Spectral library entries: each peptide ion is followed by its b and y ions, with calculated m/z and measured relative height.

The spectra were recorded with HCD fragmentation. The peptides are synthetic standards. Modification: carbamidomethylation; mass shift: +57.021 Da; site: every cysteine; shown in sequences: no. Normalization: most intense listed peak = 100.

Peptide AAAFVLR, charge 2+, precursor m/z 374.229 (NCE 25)
143.081	50	b2+
175.119	9	y1+
214.119	12	b3+
267.674	6	y4++
288.203	11	y2+
303.192	3	y5++
361.187	1	b4+
387.271	39	y3+
534.340	54	y4+
605.377	100	y5+
676.414	14	y6+

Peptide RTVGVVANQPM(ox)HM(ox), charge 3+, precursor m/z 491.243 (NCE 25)
166.053	10	y1+
257.161	2	b5++
274.104	22	y4++
303.112	15	y2+
306.695	14	b6++
338.133	2	y5++
342.214	14	b7++
357.224	1	b3+
395.155	6	y6++
399.235	13	b8++
414.246	15	b4+
430.673	6	y7++
450.148	5	y3+
463.264	23	b9++
513.314	99	b5+
547.200	100	y4+
612.383	88	b6+
675.259	5	y5+
683.420	41	b7+
789.302	18	y6+
797.463	16	b8+
860.339	12	y7+
925.521	9	b9+
959.407	2	y8+

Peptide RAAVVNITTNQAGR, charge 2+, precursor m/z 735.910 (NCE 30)
175.119	89	y1+
398.251	14	b4+
497.319	33	b5+
545.279	16	y5+
584.825	21	b11++
611.362	19	b6+
620.344	31	b12++
724.446	57	b7+
747.374	40	y7+
825.494	39	b8+
860.458	32	y8+
926.542	16	b9+
974.501	48	y9+
1040.585	39	b10+
1073.570	55	y10+
1168.643	17	b11+
1239.680	19	b12+
1243.675	45	y12+
1296.702	48	b13+
1314.712	100	y13+

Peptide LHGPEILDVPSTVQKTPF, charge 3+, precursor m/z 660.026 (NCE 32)
166.086	23	y1+
251.150	20	b2+
263.139	100	y2+
308.172	10	b3+
364.187	9	y3+
380.721	4	b7++
438.235	10	b8++
492.282	11	y4+
502.774	18	y9++
534.267	16	b5+
620.340	13	y5+
647.351	42	b6+
719.409	5	y6+
760.435	13	b7+
820.456	5	y7+
858.470	5	b16++
875.462	64	b8+
907.488	8	y8+
974.531	41	b9+
1004.541	12	y9+